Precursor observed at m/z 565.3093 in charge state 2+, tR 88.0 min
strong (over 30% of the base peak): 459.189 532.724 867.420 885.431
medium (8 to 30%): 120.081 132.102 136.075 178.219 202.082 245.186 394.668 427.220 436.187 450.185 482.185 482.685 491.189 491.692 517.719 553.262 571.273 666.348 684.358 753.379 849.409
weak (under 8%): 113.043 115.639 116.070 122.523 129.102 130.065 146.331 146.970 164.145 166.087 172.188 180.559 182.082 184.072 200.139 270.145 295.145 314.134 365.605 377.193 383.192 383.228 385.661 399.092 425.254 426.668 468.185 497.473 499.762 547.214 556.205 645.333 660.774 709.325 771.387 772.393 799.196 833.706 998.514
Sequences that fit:
1) TPDIGSISNLL - 0.99
Mods: none
Molecular formula: C49H84N12O18
Calculated mass: 1128.6027 Da
Error: +1.2 ppm
Explained intensity: 30%
Protein: Histone-lysine N-methyltransferase 2A (KMT2A, Q03164)
Position in protein: 3372-3382
Organism: Homo sapiens
Fragment annotation:
  132.102 y1
  245.186 y2
  314.134 b3
  427.220 b4
  571.273 b6
  684.358 b7
  771.387 b8
  885.431 b9
  998.514 b10
  553.262 b6-H2O
  666.348 b7-H2O
  753.379 b8-H2O
  867.420 b9-H2O
  383.192 int(PDIG)
  772.393 b8 isotope

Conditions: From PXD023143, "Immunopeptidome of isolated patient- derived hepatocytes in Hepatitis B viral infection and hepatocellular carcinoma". This sample is of Homo sapiens origin. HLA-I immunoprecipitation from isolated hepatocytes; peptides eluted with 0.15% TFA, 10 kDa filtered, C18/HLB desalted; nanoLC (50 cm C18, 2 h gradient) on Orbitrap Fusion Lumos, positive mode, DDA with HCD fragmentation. Sample conditions: extract: HLA-I bound peptides (immunoprecipitation). Enzyme: none (no digestion step). Data were collected with HCD fragmentation on Orbitrap Fusion Lumos.